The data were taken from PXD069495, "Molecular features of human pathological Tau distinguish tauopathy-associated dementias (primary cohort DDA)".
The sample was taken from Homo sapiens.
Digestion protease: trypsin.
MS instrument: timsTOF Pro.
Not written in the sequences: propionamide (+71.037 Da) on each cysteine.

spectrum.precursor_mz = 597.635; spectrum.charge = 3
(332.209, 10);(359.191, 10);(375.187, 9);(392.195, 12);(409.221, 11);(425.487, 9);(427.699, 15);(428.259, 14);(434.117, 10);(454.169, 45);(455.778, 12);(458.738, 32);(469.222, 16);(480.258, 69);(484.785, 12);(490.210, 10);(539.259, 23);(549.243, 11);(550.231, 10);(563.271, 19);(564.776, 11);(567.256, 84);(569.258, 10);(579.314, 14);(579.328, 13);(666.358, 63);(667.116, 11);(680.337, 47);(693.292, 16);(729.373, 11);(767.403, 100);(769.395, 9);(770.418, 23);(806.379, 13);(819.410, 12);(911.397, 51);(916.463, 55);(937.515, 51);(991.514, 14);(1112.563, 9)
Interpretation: SHDNIICGITSVAFSR (0.99)
PTMs: only the fixed ones; Elemental formula: C76H123N23O25S; Bond coverage: 10 of 15; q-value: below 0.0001; From protein: Guanine nucleotide-binding protein G(I)/G(S)/G(T) subunit beta-2 (GNB2, P62879); Residues: 265-280; Protein's organism: Homo sapiens; Observed mass: 1789.883 Da; Order not fixed by the main ion series: S1-N4, F14-R16
Fragment ions: 409.22 [y3], 480.26 [y4], 579.33 [y5], 666.36 [y6], 767.40 [y7], 937.52 [y9], 454.17 [b4], 567.26 [b5], 680.34 [b6], 427.70 [b7^2], 911.40 [b8], 563.27 [b10^2], 392.20 [y3-NH3], 549.24 [b5-H2O], 550.23 [b5-NH3], 539.26 [a5], 359.19 [GITS internal]